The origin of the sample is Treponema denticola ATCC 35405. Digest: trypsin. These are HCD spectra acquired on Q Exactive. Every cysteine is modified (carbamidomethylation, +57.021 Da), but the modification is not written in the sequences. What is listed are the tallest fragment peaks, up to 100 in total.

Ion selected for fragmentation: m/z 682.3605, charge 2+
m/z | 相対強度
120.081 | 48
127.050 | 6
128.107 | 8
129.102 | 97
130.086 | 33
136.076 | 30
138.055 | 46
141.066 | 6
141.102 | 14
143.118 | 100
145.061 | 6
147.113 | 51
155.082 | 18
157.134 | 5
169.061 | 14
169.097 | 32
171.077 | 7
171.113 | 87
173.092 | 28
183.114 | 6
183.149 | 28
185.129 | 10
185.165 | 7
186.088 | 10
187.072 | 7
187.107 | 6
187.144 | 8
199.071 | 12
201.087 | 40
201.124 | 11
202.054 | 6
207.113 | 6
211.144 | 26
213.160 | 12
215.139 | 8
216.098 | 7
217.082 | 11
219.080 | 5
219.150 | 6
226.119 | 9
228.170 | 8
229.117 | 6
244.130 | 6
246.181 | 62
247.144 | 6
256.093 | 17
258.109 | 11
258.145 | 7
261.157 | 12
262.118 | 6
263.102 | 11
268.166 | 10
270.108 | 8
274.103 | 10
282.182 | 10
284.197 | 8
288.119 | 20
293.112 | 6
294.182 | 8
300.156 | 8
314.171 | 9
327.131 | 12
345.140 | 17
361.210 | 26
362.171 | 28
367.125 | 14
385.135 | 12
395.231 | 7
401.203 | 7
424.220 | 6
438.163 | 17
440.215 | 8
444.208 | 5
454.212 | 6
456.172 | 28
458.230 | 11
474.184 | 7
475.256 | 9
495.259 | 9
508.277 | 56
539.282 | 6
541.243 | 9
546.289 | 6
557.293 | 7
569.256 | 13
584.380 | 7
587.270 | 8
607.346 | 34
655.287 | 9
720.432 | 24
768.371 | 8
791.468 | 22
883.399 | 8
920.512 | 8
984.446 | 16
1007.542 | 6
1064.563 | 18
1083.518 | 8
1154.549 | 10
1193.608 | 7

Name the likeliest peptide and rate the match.
VAEGSEALVFDVK
Confidence: 0.99

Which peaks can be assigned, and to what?
143.118: a2
129.102: y1-H2O
171.113: b2
246.181: y2
508.277: y4
147.113: y1
120.081: imm F
607.346: y5
130.086: y1-NH3
362.171: int. VFD
361.210: y3
720.432: y6
791.468: y7
288.119: int. SEA
1064.563: y10
256.093: int. EGS-H2O
345.140: int. AEGS
258.109: int. AEG
274.103: int. EGS
475.256: int. LVFD
314.171: int. EAL
920.512: y8
300.156: b3
270.108: int. SEA-H2O
228.170: y2-H2O
284.197: int. ALV
401.203: int. SEAL
1193.608: y11
1007.542: y9
444.208: b5
Another precursor seems to contribute: LPAVTDINSCFK (2+, m/z 682.85): b2 211.144, b3 282.182, y2 294.182, y3 454.212, y4 541.243, y5 655.287, y6 768.371, y7 883.399, y8 984.446, y9 1083.518, y10 1154.549